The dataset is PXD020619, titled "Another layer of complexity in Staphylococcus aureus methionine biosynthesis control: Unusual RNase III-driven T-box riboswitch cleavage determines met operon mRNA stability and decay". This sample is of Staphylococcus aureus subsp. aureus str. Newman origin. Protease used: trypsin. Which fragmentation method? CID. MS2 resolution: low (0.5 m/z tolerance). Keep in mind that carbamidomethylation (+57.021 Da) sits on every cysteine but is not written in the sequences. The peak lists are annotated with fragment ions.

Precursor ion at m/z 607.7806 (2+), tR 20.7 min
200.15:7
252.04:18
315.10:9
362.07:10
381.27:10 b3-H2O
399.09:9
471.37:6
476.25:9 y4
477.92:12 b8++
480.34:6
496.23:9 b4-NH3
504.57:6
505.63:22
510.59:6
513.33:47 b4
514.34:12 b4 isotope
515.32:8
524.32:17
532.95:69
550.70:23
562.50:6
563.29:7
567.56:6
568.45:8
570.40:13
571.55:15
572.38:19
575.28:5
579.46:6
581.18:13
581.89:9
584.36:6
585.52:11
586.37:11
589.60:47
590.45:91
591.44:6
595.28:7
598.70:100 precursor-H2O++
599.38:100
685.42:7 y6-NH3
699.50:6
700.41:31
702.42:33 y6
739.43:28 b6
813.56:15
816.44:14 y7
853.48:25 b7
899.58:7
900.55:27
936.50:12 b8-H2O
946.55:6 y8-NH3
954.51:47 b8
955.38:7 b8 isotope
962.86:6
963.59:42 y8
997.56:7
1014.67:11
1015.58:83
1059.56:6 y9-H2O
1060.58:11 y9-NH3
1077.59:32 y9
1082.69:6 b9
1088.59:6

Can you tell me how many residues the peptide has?
Peptide length = 10 residues.

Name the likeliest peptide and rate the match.
HNFNPENTKN
Posterior probability: 0.99

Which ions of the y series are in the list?
y4, y6, y7, y8 and y9.